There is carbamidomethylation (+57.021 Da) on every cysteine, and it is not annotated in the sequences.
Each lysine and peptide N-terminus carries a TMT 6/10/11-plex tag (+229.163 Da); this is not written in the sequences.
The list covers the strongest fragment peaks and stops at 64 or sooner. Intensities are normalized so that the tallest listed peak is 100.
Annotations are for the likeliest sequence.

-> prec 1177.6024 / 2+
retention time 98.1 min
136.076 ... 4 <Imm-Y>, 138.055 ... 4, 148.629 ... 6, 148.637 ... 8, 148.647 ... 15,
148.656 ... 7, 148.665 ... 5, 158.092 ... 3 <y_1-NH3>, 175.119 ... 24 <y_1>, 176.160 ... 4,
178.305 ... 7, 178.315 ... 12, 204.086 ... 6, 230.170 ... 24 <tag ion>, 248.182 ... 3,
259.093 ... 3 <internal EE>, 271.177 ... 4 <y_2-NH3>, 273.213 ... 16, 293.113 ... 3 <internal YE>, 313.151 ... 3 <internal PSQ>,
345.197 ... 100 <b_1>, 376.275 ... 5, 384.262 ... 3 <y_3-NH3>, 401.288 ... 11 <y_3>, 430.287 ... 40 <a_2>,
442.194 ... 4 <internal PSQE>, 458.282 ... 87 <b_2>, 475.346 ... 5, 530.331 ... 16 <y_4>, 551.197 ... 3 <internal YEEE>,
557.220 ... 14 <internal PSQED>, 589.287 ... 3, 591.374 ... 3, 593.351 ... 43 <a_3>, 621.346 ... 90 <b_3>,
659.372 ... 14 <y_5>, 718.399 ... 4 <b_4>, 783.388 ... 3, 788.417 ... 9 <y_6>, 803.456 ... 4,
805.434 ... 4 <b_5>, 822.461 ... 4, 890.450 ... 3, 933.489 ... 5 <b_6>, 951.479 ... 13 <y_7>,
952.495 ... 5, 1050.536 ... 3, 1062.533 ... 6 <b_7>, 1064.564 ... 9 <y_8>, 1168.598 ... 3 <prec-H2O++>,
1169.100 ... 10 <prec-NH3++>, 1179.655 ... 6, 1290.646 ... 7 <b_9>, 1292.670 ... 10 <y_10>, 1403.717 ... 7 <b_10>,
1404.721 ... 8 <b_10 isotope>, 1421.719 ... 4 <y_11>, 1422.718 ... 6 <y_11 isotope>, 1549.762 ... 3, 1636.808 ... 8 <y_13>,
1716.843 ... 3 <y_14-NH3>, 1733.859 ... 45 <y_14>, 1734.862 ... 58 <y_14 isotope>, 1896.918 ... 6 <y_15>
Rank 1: DLYPSQEDLLYEEELLR (very strong)
Mods: only the fixed ones | Mass error: +0.4 ppm | Matched intensity: 84% | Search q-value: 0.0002 | Measured neutral mass: 2353.190 Da

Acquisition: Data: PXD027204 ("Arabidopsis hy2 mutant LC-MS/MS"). Material from Arabidopsis thaliana was analysed. Recorded for this sample: strain: Col-4; material: seedlings; genotype: wild type; medium: half-strength Murashige and Skoog, 1% sucrose, agar; fraction: 5. Digest: trypsin. MS2 spectra: HCD, acquired on Orbitrap Fusion Lumos.